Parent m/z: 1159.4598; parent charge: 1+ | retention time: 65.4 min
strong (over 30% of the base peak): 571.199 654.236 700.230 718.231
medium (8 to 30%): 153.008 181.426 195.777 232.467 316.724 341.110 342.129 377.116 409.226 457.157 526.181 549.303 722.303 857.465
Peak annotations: b3 at 342.13, b4 at 457.16, b5 at 571.20, b6 at 718.23, b6-CH4SO at 654.24, b6-H2O at 700.23
Ranking:
- (pyro)-QTEDNM(ox)LFY 99%
Error: -1.2 ppm | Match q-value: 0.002 | Protein: Regulator of MON1-CCZ1 complex (RMC1, Q96DM3) | Position in protein: 602-610

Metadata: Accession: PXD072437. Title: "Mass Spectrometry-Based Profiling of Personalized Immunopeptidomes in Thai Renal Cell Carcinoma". The sample comes from Homo sapiens. Experimental condition: material: kidney tumour tissue; clinical group: renal cell carcinoma; extract: HLA class I immunopeptides (W6/32 immunoprecipitation); fraction: 5. Sample preparation did not include digestion with a protease. The measurements were made on Q Exactive HF.